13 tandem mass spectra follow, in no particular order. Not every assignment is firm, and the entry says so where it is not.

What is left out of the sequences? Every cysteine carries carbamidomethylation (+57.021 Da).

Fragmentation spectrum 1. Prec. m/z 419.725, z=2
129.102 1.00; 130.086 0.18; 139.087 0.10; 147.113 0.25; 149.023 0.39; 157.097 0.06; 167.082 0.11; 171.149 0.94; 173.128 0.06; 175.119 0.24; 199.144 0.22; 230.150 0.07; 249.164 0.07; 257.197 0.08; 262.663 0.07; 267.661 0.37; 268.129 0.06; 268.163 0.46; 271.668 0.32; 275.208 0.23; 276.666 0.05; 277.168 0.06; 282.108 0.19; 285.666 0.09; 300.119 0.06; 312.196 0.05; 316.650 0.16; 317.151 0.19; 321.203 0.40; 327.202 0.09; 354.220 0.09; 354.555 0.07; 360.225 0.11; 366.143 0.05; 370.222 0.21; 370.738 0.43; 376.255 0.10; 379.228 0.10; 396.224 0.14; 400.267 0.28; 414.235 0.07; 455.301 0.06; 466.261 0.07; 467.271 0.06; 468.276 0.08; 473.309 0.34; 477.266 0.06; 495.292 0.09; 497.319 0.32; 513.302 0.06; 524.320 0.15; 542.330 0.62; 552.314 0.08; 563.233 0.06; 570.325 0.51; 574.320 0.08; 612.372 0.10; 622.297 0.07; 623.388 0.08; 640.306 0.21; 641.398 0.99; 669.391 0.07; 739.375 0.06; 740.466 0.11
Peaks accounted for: 147.113 = y1; 275.208 = y2; 739.375 = y6; 129.102 = y1-H2O; 130.086 = y1-NH3; 257.197 = y2-H2O; 641.398 = y6-H3PO4; 321.203 = y6-H3PO4++; 466.261 = b5-H3PO4; 370.738 = precursor-H3PO4++
Best candidate: VPS(ph)TVKK (60%); else VPST(ph)VKK (40%)
The site of the modification is ambiguous.

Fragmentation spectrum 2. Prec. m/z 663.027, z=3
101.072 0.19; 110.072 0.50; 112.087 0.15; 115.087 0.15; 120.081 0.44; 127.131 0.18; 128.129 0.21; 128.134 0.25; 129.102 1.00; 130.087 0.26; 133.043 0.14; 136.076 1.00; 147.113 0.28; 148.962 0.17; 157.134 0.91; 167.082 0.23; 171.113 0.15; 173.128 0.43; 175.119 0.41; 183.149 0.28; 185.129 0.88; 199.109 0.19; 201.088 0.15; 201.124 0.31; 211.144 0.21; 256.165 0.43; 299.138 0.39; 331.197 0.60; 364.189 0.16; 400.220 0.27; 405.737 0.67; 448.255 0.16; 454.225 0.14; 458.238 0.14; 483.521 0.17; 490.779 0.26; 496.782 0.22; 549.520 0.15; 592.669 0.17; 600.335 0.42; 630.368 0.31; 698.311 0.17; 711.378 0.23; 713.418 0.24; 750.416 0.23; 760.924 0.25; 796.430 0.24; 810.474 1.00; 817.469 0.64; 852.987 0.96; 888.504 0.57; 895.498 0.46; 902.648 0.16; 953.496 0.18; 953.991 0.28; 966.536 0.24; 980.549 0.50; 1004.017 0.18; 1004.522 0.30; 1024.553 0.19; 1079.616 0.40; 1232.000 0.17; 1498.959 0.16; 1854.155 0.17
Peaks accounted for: 147.113 = y1; 331.197 = y3; 698.311 = y6; 185.129 = b2; 256.165 = b3; 980.549 = b9; 490.779 = b9++; 1079.616 = b10; 129.102 = y1-H2O; 130.087 = y1-NH3; 400.220 = y4-H3PO4; 600.335 = y6-H3PO4; 713.418 = y7-H3PO4; 810.474 = y8-H3PO4; 405.737 = y8-H3PO4++; 760.924 = y14-H3PO4++; 817.469 = y15-H3PO4++; 852.987 = y16-H3PO4++; 888.504 = y17-H3PO4++; 157.134 = a2; 630.368 = precursor-H3PO4+++; 173.128 = internal-LS-CO; 183.149 = internal-PL-CO; 201.124 = internal-LS; 211.144 = internal-PL; 112.087 = Imm-R-NH3
Best candidate: LAALKRPDDVPLSLS(ph)PSK (98%)
Residues the ladder does not order: L1-A2, L4-D9, P11-L12, S13-S15, P16-S17

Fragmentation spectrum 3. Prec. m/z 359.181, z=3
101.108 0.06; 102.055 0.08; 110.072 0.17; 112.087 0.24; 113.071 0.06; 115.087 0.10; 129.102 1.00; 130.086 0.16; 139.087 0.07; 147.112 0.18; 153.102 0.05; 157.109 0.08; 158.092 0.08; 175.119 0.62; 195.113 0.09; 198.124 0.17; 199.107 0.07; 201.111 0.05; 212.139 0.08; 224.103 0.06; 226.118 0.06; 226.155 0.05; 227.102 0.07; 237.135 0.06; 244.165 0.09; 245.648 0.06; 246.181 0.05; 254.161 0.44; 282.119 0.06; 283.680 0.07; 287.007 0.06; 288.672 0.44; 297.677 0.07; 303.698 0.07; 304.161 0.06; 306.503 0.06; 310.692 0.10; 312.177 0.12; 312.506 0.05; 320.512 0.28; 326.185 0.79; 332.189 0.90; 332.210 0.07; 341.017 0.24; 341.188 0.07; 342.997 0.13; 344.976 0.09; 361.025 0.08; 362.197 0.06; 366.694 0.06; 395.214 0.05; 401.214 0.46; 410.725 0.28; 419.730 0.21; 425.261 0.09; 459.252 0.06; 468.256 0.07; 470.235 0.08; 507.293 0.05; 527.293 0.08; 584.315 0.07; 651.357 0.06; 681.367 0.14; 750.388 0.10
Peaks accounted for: 147.112 = y1; 246.181 = y2; 527.293 = y5; 584.315 = y6; 681.367 = y7; 341.188 = y7++; 129.102 = y1-H2O; 130.086 = y1-NH3; 750.388 = y8-H3PO4; 366.694 = b8-H3PO4++; 101.108 = Imm-K; 110.072 = Imm-H
Best candidate: VKS(ph)PGSGHVK (95%)
Residues the ladder does not order: V1-S3, S6-H8

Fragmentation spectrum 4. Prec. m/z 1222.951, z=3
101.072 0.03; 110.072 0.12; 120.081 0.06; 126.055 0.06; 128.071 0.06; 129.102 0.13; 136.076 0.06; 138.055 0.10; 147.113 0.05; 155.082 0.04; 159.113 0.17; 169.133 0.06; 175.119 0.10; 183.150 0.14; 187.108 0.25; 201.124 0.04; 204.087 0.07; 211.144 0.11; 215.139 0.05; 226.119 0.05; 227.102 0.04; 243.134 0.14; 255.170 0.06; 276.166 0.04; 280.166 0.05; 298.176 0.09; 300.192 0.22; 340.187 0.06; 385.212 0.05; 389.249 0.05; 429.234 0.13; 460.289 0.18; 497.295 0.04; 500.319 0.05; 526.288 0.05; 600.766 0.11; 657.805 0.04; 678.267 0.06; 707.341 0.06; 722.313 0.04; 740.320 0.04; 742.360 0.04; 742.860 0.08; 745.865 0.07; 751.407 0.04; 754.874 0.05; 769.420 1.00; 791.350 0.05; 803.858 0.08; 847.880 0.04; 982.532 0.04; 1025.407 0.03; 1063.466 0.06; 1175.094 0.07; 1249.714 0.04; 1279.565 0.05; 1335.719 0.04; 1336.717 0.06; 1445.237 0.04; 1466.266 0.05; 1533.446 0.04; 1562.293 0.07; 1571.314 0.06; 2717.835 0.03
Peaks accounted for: none made
Best candidate: not identified

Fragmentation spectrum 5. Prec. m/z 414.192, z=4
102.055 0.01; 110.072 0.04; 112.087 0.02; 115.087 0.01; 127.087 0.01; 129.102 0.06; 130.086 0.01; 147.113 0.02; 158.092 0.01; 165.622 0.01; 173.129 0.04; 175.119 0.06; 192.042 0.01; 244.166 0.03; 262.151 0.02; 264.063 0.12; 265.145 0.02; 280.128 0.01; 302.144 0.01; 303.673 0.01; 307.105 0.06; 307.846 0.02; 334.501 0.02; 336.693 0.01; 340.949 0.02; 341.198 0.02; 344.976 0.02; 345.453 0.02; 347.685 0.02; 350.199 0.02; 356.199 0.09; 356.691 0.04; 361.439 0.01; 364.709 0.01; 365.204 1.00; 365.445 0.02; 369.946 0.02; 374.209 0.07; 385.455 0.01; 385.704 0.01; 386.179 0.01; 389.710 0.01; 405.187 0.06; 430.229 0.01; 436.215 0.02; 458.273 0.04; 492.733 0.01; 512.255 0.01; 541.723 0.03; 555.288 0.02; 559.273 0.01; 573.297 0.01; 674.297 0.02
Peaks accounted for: none made
Best candidate: unknown

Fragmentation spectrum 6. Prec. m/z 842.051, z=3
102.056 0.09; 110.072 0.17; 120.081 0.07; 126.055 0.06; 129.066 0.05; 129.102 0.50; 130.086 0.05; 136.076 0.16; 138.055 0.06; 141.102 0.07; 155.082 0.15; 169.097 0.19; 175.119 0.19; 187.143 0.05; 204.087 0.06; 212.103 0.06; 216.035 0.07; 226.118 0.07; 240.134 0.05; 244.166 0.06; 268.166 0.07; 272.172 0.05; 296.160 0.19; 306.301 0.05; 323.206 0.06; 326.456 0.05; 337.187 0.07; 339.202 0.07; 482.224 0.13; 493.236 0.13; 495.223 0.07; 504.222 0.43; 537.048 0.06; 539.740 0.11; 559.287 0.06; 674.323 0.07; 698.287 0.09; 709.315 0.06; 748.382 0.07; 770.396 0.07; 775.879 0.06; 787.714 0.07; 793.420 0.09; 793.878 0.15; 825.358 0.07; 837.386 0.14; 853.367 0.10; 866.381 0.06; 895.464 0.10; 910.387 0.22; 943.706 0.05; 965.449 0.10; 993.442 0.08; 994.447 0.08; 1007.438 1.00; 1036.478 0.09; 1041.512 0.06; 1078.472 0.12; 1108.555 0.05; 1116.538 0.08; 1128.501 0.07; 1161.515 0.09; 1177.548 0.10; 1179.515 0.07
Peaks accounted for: none made
Best candidate: no confident match

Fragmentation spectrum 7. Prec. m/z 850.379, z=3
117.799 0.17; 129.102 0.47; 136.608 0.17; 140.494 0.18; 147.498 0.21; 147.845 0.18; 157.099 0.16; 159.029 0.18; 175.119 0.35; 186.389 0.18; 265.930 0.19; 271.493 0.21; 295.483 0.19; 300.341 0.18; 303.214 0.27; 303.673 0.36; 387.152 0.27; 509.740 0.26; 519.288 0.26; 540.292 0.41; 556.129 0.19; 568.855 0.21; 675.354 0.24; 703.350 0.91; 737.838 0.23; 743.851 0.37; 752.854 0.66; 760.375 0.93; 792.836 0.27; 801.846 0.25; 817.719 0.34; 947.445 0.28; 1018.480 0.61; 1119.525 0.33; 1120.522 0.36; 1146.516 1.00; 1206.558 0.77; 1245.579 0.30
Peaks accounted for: none made
Best candidate: no peptide assigned

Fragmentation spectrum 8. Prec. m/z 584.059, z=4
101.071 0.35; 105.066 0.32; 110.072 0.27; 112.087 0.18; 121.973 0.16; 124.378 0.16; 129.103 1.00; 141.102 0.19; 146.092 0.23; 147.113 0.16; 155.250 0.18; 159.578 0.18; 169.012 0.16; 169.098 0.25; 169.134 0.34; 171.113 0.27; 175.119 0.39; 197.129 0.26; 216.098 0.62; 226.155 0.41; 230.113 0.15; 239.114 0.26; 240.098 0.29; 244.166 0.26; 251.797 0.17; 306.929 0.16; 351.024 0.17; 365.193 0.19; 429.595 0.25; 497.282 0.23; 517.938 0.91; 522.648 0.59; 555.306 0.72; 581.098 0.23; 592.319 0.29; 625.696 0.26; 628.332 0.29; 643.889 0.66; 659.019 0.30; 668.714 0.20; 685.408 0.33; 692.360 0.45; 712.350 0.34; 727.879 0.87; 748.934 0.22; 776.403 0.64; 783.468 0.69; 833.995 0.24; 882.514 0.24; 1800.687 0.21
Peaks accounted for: none made
Best candidate: unidentified

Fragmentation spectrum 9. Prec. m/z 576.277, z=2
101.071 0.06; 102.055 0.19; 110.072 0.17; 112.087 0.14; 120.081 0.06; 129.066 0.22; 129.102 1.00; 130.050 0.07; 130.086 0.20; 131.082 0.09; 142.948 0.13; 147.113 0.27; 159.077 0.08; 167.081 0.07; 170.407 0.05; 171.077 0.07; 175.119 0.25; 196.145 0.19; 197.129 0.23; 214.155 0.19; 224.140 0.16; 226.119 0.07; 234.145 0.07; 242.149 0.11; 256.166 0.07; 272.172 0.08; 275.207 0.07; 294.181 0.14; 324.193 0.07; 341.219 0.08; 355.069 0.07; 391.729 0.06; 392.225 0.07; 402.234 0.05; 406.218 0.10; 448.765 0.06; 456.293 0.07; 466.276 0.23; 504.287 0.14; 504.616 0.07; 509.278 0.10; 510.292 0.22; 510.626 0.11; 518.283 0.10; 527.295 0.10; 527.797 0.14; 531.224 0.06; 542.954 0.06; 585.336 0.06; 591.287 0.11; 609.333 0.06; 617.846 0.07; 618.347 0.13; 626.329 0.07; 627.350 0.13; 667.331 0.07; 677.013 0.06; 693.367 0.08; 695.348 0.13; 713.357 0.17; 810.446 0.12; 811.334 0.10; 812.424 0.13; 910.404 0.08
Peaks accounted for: 147.113 = y1; 234.145 = y2; 811.334 = y7; 910.404 = y8; 242.149 = b2; 341.219 = b3; 129.102 = y1-H2O; 130.086 = y1-NH3; 626.329 = y6-H3PO4; 713.357 = y7-H3PO4; 812.424 = y8-H3PO4; 224.140 = b2-H2O; 324.193 = b3-NH3; 101.071 = a1; 214.155 = a2; 110.072 = Imm-H
Best candidate: QLVSSS(ph)VHSK (50%); else QLVSS(ph)SVHSK (40%); else QLVS(ph)SSVHSK (5%)
The site of the modification is ambiguous.

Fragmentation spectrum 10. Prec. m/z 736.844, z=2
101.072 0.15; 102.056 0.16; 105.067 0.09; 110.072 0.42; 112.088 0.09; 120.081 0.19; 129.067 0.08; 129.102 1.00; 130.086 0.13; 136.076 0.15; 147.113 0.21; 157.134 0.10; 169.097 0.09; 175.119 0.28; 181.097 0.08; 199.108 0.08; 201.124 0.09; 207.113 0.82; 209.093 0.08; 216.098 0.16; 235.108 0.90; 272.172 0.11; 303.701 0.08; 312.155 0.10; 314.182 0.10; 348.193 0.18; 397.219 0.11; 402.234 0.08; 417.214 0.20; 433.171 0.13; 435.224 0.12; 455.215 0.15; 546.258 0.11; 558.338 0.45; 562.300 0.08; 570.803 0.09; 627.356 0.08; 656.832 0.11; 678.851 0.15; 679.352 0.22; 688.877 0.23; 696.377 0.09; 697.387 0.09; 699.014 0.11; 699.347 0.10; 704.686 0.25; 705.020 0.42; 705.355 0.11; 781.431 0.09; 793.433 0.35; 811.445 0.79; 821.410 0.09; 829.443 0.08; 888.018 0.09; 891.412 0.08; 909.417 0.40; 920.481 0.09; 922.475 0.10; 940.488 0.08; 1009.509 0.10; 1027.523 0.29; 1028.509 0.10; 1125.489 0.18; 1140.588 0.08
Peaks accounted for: 147.113 = y1; 558.338 = y5; 909.417 = y8; 455.215 = y8++; 1125.489 = y10; 235.108 = b2; 348.193 = b3; 435.224 = b4; 129.102 = y1-H2O; 130.086 = y1-NH3; 627.356 = y6-H3PO4; 314.182 = y6-H3PO4++; 811.445 = y8-H3PO4; 891.412 = y8-H2O; 940.488 = y9-H3PO4; 1027.523 = y10-H3PO4; 1140.588 = y11-H3PO4; 570.803 = y11-H3PO4++; 417.214 = b4-H2O; 546.258 = b5-H2O; 207.113 = a2; 201.124 = internal-LS; 102.056 = Imm-E; 112.088 = Imm-R-NH3; 120.081 = Imm-F
Best candidate: SFLSEPSS(ph)PGRTK (98%)
Residues the ladder does not order: S1-F2, P6-S8, P9-T12

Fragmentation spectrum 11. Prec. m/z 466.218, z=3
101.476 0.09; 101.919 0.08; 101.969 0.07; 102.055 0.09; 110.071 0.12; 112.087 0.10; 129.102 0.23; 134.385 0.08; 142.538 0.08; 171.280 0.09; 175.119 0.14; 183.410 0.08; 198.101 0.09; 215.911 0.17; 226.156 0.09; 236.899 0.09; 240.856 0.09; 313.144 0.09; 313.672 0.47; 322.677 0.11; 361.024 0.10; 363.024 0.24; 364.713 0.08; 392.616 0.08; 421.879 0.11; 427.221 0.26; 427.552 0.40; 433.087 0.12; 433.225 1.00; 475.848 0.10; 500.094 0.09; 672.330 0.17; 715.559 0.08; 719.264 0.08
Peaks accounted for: none made
Best candidate: no reliable match

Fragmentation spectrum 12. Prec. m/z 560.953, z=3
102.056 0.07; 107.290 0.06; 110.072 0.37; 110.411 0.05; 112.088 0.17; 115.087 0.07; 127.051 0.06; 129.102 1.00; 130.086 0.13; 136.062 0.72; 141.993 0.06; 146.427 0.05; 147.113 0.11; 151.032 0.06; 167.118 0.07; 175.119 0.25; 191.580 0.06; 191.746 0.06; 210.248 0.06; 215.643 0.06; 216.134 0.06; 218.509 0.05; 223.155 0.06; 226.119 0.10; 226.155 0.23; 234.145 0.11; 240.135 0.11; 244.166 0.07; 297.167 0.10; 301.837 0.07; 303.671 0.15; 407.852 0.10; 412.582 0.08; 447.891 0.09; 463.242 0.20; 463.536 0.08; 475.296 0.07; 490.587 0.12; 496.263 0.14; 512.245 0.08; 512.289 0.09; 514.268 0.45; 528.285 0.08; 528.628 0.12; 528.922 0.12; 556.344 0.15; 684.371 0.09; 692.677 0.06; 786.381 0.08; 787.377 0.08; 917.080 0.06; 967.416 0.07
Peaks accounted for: none made
Best candidate: no peptide assigned

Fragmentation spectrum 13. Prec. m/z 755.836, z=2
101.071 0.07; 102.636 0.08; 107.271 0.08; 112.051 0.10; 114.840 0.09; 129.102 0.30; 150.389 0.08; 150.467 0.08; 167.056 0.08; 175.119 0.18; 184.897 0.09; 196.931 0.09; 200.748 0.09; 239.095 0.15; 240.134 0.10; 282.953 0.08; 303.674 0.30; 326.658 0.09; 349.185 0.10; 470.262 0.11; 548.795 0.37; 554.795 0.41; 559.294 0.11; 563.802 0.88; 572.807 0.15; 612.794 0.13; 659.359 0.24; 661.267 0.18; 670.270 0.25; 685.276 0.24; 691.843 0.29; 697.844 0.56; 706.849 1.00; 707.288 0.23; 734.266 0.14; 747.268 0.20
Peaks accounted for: none made
Best candidate: no confident match

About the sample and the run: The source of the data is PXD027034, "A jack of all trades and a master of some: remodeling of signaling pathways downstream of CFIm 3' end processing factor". The sample was taken from Homo sapiens. The instrument used was Q Exactive HF.